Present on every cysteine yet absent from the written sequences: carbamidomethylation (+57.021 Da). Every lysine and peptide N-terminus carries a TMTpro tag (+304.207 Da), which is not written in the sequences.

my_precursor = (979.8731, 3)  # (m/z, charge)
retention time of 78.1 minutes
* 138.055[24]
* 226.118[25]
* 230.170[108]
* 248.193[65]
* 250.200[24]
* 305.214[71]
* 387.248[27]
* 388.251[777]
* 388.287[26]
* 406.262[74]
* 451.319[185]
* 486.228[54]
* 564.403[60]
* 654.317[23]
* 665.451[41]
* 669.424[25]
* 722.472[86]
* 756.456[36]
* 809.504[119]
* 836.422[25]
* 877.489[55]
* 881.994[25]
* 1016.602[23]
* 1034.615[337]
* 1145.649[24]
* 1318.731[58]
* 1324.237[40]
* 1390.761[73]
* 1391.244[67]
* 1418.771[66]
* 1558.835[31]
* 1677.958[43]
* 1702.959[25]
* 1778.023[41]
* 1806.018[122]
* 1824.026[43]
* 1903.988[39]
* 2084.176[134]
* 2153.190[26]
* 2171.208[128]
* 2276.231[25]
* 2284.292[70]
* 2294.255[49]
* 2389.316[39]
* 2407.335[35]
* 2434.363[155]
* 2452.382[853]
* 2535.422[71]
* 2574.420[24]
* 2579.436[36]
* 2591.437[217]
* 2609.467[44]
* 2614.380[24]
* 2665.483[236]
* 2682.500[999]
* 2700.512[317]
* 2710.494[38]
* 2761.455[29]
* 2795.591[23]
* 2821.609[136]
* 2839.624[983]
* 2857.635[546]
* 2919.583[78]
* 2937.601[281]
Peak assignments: y1+ at 451.319, y2+ at 564.403, y3+ at 665.451, y4+ at 722.472, y5+ at 809.504, y7+ at 1034.615, y13+ at 1702.959, y16+ at 2084.176, y17+ at 2171.208, y18+ at 2284.292, y20+ at 2452.382, b1+ at 486.228, b3+ at 654.317, b14+ at 1903.988, y7-H2O+ at 1016.602, y8-NH3+ at 1145.649, y17-H2O+ at 2153.190, y20-H2O+ at 2434.363, b4-H3PO4+ at 669.424, b5-H3PO4+ at 756.456, b5-H2O+ at 836.422, b13-H3PO4+ at 1677.958, b14-H3PO4+ at 1806.018, b19-H3PO4+ at 2276.231, b20-H3PO4+ at 2389.316, parent+ at 2937.601, cleaved tag at 305.214
Sequence: T(+79.97)PALSPQRPLTTQQPQSGTLK [very strong, 99%]
Molecular formula: C113[13C]14H216N31[15N]4O41P
Precursor error: -0.2 ppm
Matched intensity: 35%
Bonds covered: 11 of 20
Source protein: Synapsin-2 (Syn2, Q63537)
Species: Rattus norvegicus
Neutral mass: 2936.597 Da
Residues whose order the peaks leave open: P2-A3, P6-R8, P9-Q14, P15-Q16

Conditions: The sample was taken from Rattus norvegicus. Sample details: material: hippocampus; time: young adult (8 weeks old at start); extract: phosphopeptide enrichment; tmt mix: ethanol gavage and water gavage rats; fraction: 10. The protein sample was treated with trypsin for digestion. Instrument used: Q Exactive HF.